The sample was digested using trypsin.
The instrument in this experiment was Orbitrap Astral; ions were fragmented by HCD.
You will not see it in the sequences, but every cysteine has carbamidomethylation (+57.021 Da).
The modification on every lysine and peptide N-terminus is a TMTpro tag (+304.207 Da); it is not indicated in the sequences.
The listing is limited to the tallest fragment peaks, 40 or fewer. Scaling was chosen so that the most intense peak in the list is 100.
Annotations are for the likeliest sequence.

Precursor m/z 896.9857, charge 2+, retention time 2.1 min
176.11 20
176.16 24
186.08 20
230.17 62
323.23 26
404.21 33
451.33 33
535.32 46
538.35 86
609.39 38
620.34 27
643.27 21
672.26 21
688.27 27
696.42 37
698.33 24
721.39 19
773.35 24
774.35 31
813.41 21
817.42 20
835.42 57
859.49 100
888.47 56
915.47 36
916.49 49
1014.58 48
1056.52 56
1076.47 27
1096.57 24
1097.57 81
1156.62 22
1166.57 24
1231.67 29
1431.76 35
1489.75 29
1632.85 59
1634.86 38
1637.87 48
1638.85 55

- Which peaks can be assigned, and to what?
  y2+ (538.35), y3+ (609.39), y4+ (696.42), y5+ (859.49), y11+ (1431.76), b4+ (620.34), b6+ (835.42), b8+ (1097.57), y8-NH3+ (1156.62), b6-H2O+ (817.42), b7-H2O+ (916.49), b9-H2O+ (1166.57), a3+ (535.32), p-NH3++ (888.47)

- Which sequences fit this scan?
  #1 GNSGQSVYSASK (confidence 99%)

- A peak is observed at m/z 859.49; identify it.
  The signal at m/z 859.49 corresponds to y5+, namely the last 5 residues (YSASK), charge 1+.

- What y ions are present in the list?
  y2, y3, y4, y5 and y11.

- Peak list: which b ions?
  b4, b6 and b8.